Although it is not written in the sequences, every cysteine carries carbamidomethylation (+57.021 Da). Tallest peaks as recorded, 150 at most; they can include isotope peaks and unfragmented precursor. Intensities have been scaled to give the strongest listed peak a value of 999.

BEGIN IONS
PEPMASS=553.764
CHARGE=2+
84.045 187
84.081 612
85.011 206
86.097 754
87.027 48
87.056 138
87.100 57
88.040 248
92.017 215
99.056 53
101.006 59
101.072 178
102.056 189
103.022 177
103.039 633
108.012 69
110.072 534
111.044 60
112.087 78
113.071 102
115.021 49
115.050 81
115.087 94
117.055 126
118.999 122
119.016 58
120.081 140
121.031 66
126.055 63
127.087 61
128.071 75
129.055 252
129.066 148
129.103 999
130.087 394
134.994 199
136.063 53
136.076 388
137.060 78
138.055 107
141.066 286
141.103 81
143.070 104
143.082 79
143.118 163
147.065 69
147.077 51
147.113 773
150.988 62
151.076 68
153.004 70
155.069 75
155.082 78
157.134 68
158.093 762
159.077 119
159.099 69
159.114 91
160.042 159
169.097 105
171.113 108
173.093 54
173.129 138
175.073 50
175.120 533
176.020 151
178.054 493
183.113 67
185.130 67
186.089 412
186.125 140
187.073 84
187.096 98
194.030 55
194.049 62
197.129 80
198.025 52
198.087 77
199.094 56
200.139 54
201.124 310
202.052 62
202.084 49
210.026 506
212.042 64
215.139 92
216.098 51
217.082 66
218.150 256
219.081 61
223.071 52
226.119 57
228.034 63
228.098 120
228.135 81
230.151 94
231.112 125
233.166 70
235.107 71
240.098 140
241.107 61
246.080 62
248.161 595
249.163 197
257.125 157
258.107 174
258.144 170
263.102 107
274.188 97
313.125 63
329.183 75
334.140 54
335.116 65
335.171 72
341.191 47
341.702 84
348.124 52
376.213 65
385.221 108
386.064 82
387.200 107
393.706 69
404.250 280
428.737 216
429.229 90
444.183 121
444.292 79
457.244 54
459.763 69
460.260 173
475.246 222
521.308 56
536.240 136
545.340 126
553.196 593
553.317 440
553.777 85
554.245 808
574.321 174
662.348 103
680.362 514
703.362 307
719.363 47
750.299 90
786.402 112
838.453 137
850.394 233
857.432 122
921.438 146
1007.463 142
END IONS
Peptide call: NAAM[Oxidation]EVQEAK, firm
Formula: C44H75N13O18S; Matched intensity: 27%; Bonds covered: 6 of 9; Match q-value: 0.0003; Source protein: Protein SDA1 (SDA1, P53313); Organism: Saccharomyces cerevisiae; Observed mass: 1105.513 Da; Order not shown by the fragments: N1-A2, V6-E8
Fragment assignments: E-H2O immonium 84.045 | K-NH3 immonium 84.081 | a1 87.056 | Q immonium 101.072 | E immonium 102.056 | y1-H2O 129.103 | y1-NH3 130.087 | y1 147.113 | a2 158.093 | b2 186.089 | y2-H2O 200.139 | y2-NH3 201.124 | y2 218.150 | b3-NH3 240.098 | b3 257.125 | y3-H2O 329.183 | internal AM[Oxidation]E 348.124 | y4-H2O 457.244 | y5 574.321 | y6 703.362 | y7-CH4SO 786.402 | y7 850.394 | y8-CH4SO 857.432 | y8 921.438

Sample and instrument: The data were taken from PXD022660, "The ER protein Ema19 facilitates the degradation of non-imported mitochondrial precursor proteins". Species listed for the study: Chlamydomonas reinhardtii and Saccharomyces cerevisiae. Conditions of this sample: material: cell lysate; medium: full medium with 2% glucose; extract: GFP-Trap co-immunoprecipitation, on-bead tryptic digest. The proteins had been digested by trypsin. MS/MS acquired on Q Exactive HF. Note that fragments of known charge are reported as if singly charged.